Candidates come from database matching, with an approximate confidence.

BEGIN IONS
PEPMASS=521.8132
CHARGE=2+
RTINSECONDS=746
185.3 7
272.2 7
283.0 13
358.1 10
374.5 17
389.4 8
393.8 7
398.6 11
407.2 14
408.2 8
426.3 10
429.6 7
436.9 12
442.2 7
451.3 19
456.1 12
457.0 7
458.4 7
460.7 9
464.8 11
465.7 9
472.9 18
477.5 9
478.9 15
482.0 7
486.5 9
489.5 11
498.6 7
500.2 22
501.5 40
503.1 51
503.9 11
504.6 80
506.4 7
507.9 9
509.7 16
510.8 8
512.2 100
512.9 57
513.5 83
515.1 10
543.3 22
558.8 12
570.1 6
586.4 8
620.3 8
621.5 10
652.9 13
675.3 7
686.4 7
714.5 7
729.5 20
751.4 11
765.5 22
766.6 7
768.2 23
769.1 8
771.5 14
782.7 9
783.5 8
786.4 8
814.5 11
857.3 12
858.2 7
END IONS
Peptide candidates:
  NDQVIVVKK (confidence 98%)
Modifications: none | Precursor error: -6.1 ppm | Bond coverage: 5 of 8 | Taxon: Eubacterium maltosivorans | Observed mass: 1041.612 Da
Interpreted peaks:
- 513.5: precursor-NH3++
- 512.9: precursor-H2O++
- 768.2: b(7)
- 407.2: y(7)++
- 464.8: y(8)++
- 358.1: b(3)
- 769.1: b(7) M+1
- 570.1: b(5)

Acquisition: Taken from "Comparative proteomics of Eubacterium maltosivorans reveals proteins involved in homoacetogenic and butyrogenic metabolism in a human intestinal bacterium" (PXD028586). The sample under study is from Eubacterium maltosivorans. Recorded for this sample: material: cells; time: late exponential phase. Proteins were cut into peptides with trypsin. Acquisition: CID on LTQ Orbitrap. The fragment scans are low resolution (about ±0.5 m/z).